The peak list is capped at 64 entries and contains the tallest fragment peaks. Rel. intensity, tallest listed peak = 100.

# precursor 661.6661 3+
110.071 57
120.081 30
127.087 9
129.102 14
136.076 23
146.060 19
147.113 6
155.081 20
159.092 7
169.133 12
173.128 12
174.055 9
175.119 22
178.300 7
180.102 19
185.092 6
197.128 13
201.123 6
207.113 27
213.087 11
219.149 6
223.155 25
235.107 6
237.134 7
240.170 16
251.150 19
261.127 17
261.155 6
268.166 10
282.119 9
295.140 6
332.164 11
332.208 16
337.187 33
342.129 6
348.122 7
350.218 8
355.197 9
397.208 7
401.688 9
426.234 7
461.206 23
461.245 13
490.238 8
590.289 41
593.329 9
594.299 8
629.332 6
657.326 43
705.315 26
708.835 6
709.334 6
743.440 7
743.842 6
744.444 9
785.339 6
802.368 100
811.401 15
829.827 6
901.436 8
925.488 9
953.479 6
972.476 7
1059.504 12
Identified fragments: y1 175.119; y4 461.245; y5 590.289; y6 705.315; y7 802.368; y7++ 401.688; y8 901.436; y9 972.476; y10 1059.504; b2 261.127; b3 332.164; b4 461.206; b6 657.326; b8 811.401; y7-NH3 785.339; b2-CH4SO 197.128; b3-CH4SO 268.166; b4-CH4SO 397.208; b6-CH4SO 593.329; a6 629.332; int PDE 342.129; int M[+15.9949]AE 348.122; int PGIS 355.197; int PGISA 426.234
Peptide: LM[+15.9949]AEPVPGISAVPDETNAR
Est. probability: 99%
Molecular formula: C84H139N23O30S | Error: -0.7 ppm | Share of listed intensity explained: 45% | Backbone bonds with an ion: 13 of 18 | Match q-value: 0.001 | Protein match: UBC core domain-containing protein (O3P69_007865, A0AAW0SIA7) | Protein's organism: Scylla paramamosain | Order taken from the database: L1-M2, P5-V6, P7-G8, T16-A18

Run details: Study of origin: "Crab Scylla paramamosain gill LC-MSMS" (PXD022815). The sample derives from Scylla paramamosain. Protease for the digest: trypsin. Mass spectrometer: Orbitrap Fusion Lumos. Fragmentation method: HCD.